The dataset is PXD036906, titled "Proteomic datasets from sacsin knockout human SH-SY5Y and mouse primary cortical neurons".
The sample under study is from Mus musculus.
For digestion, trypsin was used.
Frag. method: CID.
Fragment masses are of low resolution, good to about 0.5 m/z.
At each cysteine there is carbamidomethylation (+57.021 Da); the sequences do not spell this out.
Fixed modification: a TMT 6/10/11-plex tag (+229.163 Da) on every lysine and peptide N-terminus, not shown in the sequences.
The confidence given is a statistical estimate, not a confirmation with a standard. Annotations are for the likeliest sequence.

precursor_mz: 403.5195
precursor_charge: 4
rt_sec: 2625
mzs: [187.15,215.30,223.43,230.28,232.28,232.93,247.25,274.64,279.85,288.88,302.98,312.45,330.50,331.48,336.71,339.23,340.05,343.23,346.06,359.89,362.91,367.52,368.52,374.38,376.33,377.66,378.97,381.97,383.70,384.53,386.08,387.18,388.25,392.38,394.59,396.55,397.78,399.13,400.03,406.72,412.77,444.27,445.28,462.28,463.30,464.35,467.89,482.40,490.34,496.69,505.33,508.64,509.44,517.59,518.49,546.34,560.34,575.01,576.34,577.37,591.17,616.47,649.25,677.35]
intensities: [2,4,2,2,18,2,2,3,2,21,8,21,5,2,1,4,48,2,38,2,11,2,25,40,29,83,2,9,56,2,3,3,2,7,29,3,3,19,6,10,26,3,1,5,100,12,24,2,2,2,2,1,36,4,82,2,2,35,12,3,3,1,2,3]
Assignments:
- 232.28: y_2^2
- 288.88: y_3^2
- 312.45: b_4^3
- 346.06: b_5^3
- 362.91: b_2^2
- 376.33: y_1
- 383.70: b_6^3
- 399.13: p-18^4
- 412.77: b_7^3
- 444.27: y_6^2
- 463.30: y_2
- 464.35: y_2 isotope
- 467.89: b_4^2
- 509.44: b_5-18^2
- 518.49: b_5^2
- 575.01: b_6^2
- 576.34: y_3
- 577.37: y_3 isotope
- 677.35: y_4
Call: HKPITISK
Confidence in the match: confident
Calculated monoisotopic mass: 1610.0488 Da; Precursor mass error: +0.1 ppm; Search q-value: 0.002; Precursor neutral mass: 1610.049 Da; Stretches of unproven order: H1-K2, P3-I4